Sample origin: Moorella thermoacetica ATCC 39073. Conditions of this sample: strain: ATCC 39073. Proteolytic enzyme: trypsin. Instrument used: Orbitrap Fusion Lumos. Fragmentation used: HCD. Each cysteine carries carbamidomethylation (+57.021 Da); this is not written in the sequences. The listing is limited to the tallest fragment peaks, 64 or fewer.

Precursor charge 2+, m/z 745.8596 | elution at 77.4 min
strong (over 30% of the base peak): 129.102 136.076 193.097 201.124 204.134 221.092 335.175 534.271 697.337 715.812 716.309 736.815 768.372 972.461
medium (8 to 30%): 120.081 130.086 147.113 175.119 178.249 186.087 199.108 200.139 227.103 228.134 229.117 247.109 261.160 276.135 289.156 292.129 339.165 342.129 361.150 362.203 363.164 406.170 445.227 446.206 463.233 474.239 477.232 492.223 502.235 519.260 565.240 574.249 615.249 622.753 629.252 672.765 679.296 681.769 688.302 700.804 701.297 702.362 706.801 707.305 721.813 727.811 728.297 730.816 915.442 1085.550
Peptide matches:
- GYANLGFAYAQMGK (99%)
PTMs: none
Formula: C68H99N17O19S
Monoisotopic mass: 1489.7024 Da
Error: +1.5 ppm
Matched intensity: 49%
Cleavages seen: 12 of 13
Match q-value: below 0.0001
Precursor neutral mass: 1489.705 Da
Residues whose order the peaks leave open: G1-Y2
Annotated peaks:
193.097	a2
972.461	y9
136.076	imm Y
221.092	b2
768.372	y7
335.175	y3
534.271	y5
697.337	y6
204.134	y2
129.102	y1-H2O
292.129	b3
147.113	y1
463.233	y4
446.206	y4-NH3
228.134	internal NL
915.442	y8
186.087	internal AN
200.139	internal NL-CO
1085.550	y10
406.170	b4
363.164	internal YAQ
120.081	imm F
502.235	b5-NH3
130.086	y1-NH3
276.135	internal GFA
519.260	b5